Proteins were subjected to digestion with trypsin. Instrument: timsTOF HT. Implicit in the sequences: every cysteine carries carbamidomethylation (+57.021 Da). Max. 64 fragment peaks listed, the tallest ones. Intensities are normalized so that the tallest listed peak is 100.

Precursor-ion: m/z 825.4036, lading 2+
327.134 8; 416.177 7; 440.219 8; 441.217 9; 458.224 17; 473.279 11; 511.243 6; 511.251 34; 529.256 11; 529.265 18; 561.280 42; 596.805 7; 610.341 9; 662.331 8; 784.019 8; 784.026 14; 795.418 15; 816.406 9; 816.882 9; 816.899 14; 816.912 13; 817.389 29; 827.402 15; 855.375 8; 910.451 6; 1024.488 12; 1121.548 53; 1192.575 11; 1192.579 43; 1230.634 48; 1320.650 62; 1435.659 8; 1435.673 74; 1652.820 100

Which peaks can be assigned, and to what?
y4 at 473.279, y5 at 610.341, y7 at 795.418, y8 at 910.451, y9 at 1024.488, y10 at 1121.548, y10 2+ at 561.280, y11 at 1192.579, y11 2+ at 596.805, y13 at 1320.650, y14 at 1435.673, b5 at 458.224, b6 at 529.265, b9 at 855.375, b5-H2O at 440.219, b6-H2O at 511.251, parent-H2O 2+ at 816.406, parent-NH3 2+ at 816.882, parent-H2O 2+ iso1 at 816.912

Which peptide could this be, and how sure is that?
TIN(+0.98)GAAPNDANHGQLR (prob. 0.99)

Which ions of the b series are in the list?
b5, b6 and b9.